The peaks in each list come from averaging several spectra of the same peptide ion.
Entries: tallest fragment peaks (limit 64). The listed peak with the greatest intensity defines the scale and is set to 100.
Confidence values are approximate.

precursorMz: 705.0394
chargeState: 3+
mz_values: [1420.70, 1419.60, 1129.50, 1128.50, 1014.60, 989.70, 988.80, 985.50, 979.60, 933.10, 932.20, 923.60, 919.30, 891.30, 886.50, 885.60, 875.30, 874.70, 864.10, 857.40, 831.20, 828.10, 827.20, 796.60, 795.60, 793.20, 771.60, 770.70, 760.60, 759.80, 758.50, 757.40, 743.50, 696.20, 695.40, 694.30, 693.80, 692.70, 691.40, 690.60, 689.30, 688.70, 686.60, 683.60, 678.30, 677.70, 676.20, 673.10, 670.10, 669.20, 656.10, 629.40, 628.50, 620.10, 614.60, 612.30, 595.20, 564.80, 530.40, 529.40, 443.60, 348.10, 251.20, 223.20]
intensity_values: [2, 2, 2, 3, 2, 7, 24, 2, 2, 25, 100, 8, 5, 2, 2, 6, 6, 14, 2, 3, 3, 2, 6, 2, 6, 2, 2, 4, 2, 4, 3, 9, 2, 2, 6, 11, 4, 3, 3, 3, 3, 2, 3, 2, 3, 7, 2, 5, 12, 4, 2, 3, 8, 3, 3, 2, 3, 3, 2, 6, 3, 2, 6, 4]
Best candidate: HIDSAAVYQNEKEVGLAIR
Posterior probability: 99%
Formula: C92H149N27O30; Calculated monoisotopic mass: 2112.0964 Da; Cleavages seen: 14 of 18; Stretches of unproven order: G15-R19
Peak assignments: y5 529.40, y6 628.50, y7 757.40, y8 885.60, y9 1014.60, y10^2+ 564.80, y14^2+ 795.60, y15^2+ 831.20, y16^2+ 874.70, y17^2+ 932.20, y18^2+ 988.80, b2 251.20, b6 595.20, b7 694.30, b8 857.40, b9 985.50, b13^2+ 743.50, y18-H2O^2+ 979.60, b12-H2O^2+ 670.10, a2 223.20, y5 13C 530.40, y6 13C 629.40, b7 13C 695.40, y7 13C 758.50, y8 13C 886.50

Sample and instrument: Derived from Rattus norvegicus. Which fragmentation method? CID. Fragment tolerance: 0.5 m/z.